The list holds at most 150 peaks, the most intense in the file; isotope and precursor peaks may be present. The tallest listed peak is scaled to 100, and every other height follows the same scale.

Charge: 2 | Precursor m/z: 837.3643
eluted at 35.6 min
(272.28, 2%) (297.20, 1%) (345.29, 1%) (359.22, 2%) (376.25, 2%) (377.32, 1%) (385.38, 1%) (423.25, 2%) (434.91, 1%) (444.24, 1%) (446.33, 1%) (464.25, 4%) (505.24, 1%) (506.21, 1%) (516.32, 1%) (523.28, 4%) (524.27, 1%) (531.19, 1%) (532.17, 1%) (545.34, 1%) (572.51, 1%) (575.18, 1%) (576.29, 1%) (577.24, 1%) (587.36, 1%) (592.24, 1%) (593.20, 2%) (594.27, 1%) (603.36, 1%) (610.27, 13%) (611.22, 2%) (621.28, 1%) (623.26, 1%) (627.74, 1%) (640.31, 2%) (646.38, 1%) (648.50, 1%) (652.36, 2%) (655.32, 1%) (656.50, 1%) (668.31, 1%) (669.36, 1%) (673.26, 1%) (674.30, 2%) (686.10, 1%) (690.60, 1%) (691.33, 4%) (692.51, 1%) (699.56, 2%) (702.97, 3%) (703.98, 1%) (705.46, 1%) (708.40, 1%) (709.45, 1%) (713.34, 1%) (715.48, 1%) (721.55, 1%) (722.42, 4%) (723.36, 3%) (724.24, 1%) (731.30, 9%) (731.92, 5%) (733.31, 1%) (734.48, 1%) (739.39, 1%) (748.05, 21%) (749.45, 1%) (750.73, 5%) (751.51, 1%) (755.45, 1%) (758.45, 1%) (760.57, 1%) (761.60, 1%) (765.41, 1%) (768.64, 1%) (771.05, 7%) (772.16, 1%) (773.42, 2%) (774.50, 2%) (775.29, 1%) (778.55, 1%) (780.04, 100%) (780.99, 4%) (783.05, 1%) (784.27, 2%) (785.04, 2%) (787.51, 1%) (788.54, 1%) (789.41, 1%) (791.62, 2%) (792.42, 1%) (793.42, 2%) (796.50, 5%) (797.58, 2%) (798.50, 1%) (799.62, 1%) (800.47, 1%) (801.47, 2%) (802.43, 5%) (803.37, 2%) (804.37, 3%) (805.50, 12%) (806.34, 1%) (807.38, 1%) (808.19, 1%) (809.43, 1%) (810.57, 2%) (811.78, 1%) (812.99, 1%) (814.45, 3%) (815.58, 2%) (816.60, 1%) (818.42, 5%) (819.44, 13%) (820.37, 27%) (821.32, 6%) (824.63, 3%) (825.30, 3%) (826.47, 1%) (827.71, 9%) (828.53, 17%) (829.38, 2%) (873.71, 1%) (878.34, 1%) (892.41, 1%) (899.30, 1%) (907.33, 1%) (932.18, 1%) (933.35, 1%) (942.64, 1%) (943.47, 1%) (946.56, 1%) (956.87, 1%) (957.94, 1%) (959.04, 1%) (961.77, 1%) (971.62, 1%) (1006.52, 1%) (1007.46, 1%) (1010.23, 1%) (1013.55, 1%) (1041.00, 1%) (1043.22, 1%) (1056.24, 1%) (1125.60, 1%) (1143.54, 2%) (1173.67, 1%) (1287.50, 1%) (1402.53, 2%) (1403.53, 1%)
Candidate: DPGTC[Carbamidomethyl]HQM[Oxidation]GGTMIPR
Confidence: 60%
Other possibilities: DPGTC[Carbamidomethyl]HQMGGTM[Oxidation]IPR (prob. 40%)
Observed mass: 1672.714 Da
Matched peaks (best match):
m/z 780.04: y14^2
m/z 828.53: precursor-H2O^2
m/z 731.30: y7
m/z 796.50: b7
m/z 722.42: y13-H2O^2
m/z 702.97: y12^2
m/z 674.30: y6
m/z 797.58: b7 isotope
m/z 652.36: y11^2

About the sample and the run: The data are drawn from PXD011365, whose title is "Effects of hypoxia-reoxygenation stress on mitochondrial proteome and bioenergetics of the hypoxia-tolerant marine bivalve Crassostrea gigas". Species sampled: Magallana gigas. Sample details: material: gill mitochondria; extract: phosphoprotein-enriched mitochondrial proteins. Digestion protease: trypsin. The technique used to fragment the peptides was CID. Fragments were measured at unit resolution, so match them within 0.5 m/z.